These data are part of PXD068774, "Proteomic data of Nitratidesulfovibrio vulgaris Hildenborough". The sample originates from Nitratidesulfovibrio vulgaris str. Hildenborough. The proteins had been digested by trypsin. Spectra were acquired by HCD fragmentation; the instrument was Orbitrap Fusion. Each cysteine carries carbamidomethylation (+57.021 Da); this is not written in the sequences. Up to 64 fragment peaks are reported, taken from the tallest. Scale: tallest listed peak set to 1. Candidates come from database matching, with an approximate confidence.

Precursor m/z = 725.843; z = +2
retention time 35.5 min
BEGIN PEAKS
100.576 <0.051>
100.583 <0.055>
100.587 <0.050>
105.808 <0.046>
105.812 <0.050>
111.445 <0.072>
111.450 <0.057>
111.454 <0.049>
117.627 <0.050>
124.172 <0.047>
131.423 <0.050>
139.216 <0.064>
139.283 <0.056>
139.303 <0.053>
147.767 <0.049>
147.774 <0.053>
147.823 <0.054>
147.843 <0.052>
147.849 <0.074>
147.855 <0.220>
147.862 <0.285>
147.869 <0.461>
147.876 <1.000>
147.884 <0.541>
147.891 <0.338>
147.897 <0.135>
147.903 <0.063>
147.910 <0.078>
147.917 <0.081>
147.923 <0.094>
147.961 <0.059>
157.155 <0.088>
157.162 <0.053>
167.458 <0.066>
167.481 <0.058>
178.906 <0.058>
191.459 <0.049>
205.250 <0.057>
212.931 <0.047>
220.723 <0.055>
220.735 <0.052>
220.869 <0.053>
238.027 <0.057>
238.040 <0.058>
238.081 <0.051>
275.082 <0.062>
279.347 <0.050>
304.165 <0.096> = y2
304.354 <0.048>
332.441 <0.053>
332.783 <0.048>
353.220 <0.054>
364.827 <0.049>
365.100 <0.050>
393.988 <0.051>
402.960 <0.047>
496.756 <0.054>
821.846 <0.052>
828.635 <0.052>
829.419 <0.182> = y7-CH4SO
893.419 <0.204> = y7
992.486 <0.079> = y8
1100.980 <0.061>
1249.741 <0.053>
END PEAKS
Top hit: IANCVSNM[+15.9949]QLER
Certainty: 0.90
Competing matches: none
Mods: oxidation on M8 | Formula: C57H99N19O21S2 | Calculated monoisotopic mass: 1449.6704 Da | Bonds covered: 3 of 11 | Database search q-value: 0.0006 | From protein: Heterodisulfide reductase, putative (DVU_0848, Q72DT1) | Taxon: Nitratidesulfovibrio vulgaris | Precursor neutral mass: 1449.671 Da